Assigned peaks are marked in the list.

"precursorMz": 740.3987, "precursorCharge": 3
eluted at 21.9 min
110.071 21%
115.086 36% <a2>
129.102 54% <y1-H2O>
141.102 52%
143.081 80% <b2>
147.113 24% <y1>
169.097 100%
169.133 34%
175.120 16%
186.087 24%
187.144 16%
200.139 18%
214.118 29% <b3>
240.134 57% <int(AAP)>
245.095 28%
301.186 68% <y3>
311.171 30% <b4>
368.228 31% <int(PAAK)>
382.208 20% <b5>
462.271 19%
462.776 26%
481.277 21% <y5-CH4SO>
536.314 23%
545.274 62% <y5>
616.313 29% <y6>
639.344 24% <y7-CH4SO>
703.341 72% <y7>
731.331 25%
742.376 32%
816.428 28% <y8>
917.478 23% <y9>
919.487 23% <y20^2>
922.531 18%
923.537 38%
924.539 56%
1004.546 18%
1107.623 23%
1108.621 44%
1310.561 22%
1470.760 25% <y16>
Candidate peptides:
1) AAAPAPAAKPVAAGSATISAPM(+15.99)PGK (99%)
Formula: C97H163N27O30S | Precursor error: -1.7 ppm | Share of listed intensity explained: 53% | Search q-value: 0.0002 | Measured neutral mass: 2218.174 Da

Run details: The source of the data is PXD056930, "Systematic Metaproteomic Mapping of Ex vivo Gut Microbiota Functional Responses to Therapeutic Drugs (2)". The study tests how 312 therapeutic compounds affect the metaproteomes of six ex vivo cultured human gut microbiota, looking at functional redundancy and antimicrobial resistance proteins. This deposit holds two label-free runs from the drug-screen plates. Recorded for this sample: organism: human gut metagenome; material: feces (ex vivo cultured gut microbiota). Cleavage enzyme: trypsin. Instrument used: Orbitrap Exploris 480. Fragmentation used: HCD.